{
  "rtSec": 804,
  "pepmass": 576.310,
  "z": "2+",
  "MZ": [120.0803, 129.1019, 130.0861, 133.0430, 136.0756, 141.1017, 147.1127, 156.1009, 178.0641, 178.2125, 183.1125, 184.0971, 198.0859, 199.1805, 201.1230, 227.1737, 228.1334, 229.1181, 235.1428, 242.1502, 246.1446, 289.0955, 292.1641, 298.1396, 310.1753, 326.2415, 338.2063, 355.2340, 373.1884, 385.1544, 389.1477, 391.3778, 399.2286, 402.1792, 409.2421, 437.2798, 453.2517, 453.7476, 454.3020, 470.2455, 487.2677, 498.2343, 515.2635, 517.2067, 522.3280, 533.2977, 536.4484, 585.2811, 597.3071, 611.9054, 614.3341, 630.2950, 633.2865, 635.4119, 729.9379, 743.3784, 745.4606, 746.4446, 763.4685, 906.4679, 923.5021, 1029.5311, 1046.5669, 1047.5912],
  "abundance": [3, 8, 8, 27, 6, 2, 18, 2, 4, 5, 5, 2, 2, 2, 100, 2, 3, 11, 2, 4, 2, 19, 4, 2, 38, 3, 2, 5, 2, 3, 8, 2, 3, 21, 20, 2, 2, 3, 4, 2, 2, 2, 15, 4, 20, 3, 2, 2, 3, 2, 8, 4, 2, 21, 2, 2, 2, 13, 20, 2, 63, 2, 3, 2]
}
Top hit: DLC(+57.02)QLLVYK (99%)
Formula: C52H86N12O15S; Intensity explained: 84%; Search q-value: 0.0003; Neutral mass: 1150.605 Da
Explained peaks: 129.1019 = y1-H2O+; 130.0861 = y1-NH3+; 133.0430 = imm C(cam); 136.0756 = imm Y; 147.1127 = y1+; 199.1805 = LL-CO internal; 201.1230 = a2+; 227.1737 = LL internal; 229.1181 = b2+; 242.1502 = QL internal; 289.0955 = C(+57.02)Q internal; 292.1641 = y2-H2O+; 310.1753 = y2+; 326.2415 = LLV internal; 355.2340 = QLL internal; 389.1477 = b3+; 402.1792 = LC(+57.02)Q internal; 409.2421 = y3+; 454.3020 = QLLV internal; 515.2635 = LC(+57.02)QL internal; 517.2067 = b4+; 522.3280 = y4+; 630.2950 = b5+; 635.4119 = y5+; 743.3784 = b6+; 746.4446 = y6-NH3+; 763.4685 = y6+; 906.4679 = y7-NH3+; 923.5021 = y7+

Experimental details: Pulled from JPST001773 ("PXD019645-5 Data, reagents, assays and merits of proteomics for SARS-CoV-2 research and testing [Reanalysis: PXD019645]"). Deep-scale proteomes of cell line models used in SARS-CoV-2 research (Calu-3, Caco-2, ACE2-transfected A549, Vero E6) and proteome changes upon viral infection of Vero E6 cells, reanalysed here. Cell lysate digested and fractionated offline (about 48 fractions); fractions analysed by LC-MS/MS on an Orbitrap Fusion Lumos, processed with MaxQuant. The proteins underwent trypsin digestion. Spectrometer: Orbitrap Fusion Lumos.